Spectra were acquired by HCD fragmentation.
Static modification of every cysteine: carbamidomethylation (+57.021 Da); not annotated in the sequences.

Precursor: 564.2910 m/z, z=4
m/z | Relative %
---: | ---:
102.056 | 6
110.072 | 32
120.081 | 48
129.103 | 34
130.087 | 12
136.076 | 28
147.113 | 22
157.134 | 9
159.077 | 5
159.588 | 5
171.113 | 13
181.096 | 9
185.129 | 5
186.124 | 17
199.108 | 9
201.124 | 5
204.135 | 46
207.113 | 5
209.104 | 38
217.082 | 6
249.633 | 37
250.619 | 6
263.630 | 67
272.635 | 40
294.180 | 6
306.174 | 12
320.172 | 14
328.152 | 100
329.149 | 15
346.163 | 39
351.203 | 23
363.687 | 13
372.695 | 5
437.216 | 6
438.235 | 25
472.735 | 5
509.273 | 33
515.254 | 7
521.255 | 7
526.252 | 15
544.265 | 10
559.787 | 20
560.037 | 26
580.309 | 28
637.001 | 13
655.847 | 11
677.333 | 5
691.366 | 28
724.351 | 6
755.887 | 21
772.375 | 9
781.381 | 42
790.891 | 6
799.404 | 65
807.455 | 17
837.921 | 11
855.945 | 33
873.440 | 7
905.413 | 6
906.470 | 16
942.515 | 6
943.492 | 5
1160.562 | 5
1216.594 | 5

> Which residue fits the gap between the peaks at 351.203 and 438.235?
For a gap of 87.032, the match is serine (S), with residue mass 87.032.

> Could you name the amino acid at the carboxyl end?
The residue is lysine (K).

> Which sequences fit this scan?
HAHPTLSEAFREANLAASFGK, probability 99%

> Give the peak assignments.
b3-H2O	328.152
b5-H2O(2+)	263.630
y15(2+)	799.404
imm(F)	120.081
y2	204.135
b14(2+)	781.381
b5(2+)	272.635
b3	346.163
b2	209.104
y1-H2O	129.103
y16(2+)	855.945
y5	509.273
imm(H)	110.072
y6	580.309
y13(2+)	691.366
precursor-NH3(4+)	560.037
y4	438.235
y3	351.203
y1	147.113
y14(2+)	755.887
precursor-H2O(4+)	559.787
y2-H2O	186.124
y17(2+)	906.470
b5-H2O	526.252
b6-H2O(2+)	320.172
int. PT-CO	171.113
y18(3+)	637.001
b7-H2O(2+)	363.687
y1-NH3	130.087
b15(2+)	837.921
y12(2+)	655.847
b5	544.265
int. LA-CO	157.134
int. PT	199.108
int. PT-H2O	181.096
b14-H2O(2+)	772.375
b14(3+)	521.255
b16(2+)	873.440
int. SE	217.082
imm(E)	102.056
y15-NH3(2+)	790.891
b8(2+)	437.216
b7(2+)	372.695
int. LA	185.129
int. AS	159.077
b9(2+)	472.735
int. LS	201.124

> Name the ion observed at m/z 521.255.
The peak at m/z 521.255 is b14(3+): the first 14 residues (HAHPTLSEAFREAN), charge 3+.